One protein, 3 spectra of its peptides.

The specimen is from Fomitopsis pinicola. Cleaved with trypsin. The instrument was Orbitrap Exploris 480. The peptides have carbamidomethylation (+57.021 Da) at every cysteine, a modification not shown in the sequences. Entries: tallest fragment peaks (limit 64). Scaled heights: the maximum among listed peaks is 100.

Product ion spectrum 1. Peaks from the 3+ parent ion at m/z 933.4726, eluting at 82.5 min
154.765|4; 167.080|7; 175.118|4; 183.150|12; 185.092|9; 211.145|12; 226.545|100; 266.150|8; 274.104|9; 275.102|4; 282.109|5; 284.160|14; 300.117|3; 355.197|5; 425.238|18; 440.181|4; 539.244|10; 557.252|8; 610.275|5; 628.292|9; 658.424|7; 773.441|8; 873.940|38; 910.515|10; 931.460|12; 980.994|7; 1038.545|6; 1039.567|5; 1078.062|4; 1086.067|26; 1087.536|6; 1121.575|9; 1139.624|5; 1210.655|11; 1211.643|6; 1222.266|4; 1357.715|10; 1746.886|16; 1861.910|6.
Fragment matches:
ion	m/z
y1	175.118
y6	658.424
y7	773.441
y8	910.515
y10	1139.624
y11	1210.655
y12	1357.715
y15	1746.886
y15²⁺	873.940
y16	1861.910
y16²⁺	931.460
y17²⁺	980.994
y19²⁺	1086.067
y20²⁺	1121.575
b3	274.104
b6	557.252
b7	628.292
b5-H2O	440.181
b6-H2O	539.244
b7-H2O	610.275
internal-PS-H2O	167.080
internal-PI-CO	183.150
internal-PS	185.092
internal-PI	211.145
internal-PSV-H2O	266.150
internal-DPS-H2O	282.109
internal-PSV	284.160
internal-DPS	300.117
internal-PSVA	355.197
internal-PIVD	425.238
Ranking:
- SADPSVAPIVDPEYFATQHDATVLVR: 99%

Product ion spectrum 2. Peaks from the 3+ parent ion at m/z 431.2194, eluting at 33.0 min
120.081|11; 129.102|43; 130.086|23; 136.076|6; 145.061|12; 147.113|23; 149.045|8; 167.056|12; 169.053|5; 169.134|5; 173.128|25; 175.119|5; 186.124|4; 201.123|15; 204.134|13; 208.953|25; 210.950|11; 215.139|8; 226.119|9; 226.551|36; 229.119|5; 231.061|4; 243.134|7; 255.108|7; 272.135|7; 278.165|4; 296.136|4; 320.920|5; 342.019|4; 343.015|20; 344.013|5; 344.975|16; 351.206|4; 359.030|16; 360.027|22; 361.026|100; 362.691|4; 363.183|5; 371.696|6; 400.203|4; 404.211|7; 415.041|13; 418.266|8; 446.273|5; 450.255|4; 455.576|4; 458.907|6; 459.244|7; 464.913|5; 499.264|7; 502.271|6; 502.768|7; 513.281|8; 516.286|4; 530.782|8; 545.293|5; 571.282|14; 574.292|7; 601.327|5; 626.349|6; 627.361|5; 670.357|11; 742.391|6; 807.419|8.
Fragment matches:
ion	m/z
y1	147.113
y2	204.134
y3	351.206
y5	571.282
y6	670.357
y7	807.419
y7²⁺	404.211
y9²⁺	502.271
y10²⁺	530.782
y11²⁺	574.292
b2	145.061
y1-H2O	129.102
y1-NH3	130.086
y2-H2O	186.124
immonium F	120.081
immonium Y	136.076
y9²⁺ isotope	502.768
Ranking:
- GSSGPVHVGYFGK: 99%

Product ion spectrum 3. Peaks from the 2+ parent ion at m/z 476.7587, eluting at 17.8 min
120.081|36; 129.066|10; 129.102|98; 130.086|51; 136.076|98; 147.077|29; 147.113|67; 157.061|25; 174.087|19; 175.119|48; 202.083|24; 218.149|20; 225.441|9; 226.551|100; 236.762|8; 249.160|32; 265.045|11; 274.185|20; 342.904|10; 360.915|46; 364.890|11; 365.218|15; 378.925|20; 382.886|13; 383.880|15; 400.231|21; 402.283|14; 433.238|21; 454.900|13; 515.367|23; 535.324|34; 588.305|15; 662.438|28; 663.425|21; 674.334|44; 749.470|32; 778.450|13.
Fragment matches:
ion	m/z
y1	147.113
y2	218.149
y3	365.218
y5	535.324
y6	663.425
y7	778.450
y8²⁺	433.238
b6	588.305
y1-H2O	129.102
y1-NH3	130.086
b2-H2O	157.061
a2	147.077
immonium F	120.081
Ranking:
- SSDKGLFAK: 99%
Another precursor seems to contribute: NSSFIVKR (2+, m/z 475.77): y1 175.119, b2 202.083, y3 402.283, y4 515.367, y5 662.438, y6 749.470

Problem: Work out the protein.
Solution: Glucose-methanol-choline oxidoreductase N-terminal domain-containing protein (FOMPIDRAFT_158549, S8ER84, Fomitopsis schrenkii).

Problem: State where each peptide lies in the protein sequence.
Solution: GSSGPVHVGYFGK (106-118), SSDKGLFAK (334-342), SADPSVAPIVDPEYFATQHDATVLVR (407-432).

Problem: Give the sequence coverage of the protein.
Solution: The coverage comes to 48 of 552 residues, or 9%.